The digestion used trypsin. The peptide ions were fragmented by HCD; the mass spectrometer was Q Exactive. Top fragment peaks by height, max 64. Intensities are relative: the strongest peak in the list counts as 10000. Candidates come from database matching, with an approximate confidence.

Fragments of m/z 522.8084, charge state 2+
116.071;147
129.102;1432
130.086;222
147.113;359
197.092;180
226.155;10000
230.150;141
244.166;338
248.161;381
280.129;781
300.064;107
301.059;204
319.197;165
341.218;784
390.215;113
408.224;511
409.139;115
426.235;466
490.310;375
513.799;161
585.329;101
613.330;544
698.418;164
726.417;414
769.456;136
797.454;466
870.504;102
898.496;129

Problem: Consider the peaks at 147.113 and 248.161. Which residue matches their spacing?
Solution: The spacing comes out at 101.048. That corresponds to threonine (T), residue mass 101.048.

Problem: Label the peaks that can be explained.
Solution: 147.113 (y1 +K), 248.161 (y2 +T), 319.197 (y3 +A), 613.330 (b5), 726.417 (b6 +I), 797.454 (b7 +A), 898.496 (b8 +T), 129.102 (y1-H2O), 130.086 (y1-NH3), 230.150 (y2-H2O), 698.418 (a6), 769.456 (a7), 870.504 (a8), 513.799 (precursor-H2O++)

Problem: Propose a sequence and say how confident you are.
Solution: REEVVIATK
Probability correct: 99%
Close rivals: none in contention

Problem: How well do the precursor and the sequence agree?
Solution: With a calculated m/z of 522.8060, the error comes to +4.5 ppm.